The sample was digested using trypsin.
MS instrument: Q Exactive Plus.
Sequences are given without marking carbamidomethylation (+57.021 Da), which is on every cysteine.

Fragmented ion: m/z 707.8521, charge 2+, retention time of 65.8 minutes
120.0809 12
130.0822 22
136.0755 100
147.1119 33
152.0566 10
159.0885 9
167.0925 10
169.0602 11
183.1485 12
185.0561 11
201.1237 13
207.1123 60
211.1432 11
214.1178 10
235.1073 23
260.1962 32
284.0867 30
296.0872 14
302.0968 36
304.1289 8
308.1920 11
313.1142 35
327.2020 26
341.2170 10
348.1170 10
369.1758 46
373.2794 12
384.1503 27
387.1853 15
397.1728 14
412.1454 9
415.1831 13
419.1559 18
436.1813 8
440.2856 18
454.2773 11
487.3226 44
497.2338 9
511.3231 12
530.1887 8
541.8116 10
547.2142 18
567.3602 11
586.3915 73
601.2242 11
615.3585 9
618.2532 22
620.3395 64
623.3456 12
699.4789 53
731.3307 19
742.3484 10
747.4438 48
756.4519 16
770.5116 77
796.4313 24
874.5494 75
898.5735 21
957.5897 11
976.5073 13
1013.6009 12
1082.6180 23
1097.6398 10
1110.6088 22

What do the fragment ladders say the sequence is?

At charge 2+, a precursor m/z of 707.8521 gives a neutral mass of 1413.690 Da.

Series: y; read from: C-terminus; start: water plus a proton (19.018):
y1 147.1119: +128.0941 = K
y2 260.1962: +113.0843 = L/I
y3 373.2794: +113.0832 = L/I
y4 487.3226: +114.0432 = N
y5 586.3915: +99.0689 = V
y6 699.4789: +113.0874 = L/I
y7 770.5116: +71.0327 = A
y8 898.5735: +128.0619 = Q
y9 1013.6009: +115.0274 = D
From the last y ion up to MH+: 401.10 = a stretch of undetermined residues

Putting the steps together: <401.10>DQALVNLLK. This is not a full sequence. Mass does not tell L from I, so L stands for either.

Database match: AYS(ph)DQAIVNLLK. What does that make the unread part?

AYS(ph) weighs 401.099, for the gap of 401.10.
The peptide's calculated mass is 1413.690 Da.

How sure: confident
Fragment annotation:
* 136.0755 = imm. Y
* 147.1119 = y1
* 207.1123 = a2
* 214.1178 = int. VN
* 235.1073 = b2
* 260.1962 = y2
* 304.1289 = b3-H3PO4
* 327.2020 = int. IVN
* 341.2170 = int. NLL
* 373.2794 = y3
* 419.1559 = b4-H3PO4
* 440.2856 = int. IVNL
* 487.3226 = y4
* 541.8116 = y10-H3PO4++
* 547.2142 = b5-H3PO4
* 586.3915 = y5
* 618.2532 = b6-H3PO4
* 623.3456 = y11-H3PO4++
* 699.4789 = y6
* 731.3307 = b7-H3PO4
* 770.5116 = y7
* 898.5735 = y8
* 1013.6009 = y9
* 1082.6180 = y10-H3PO4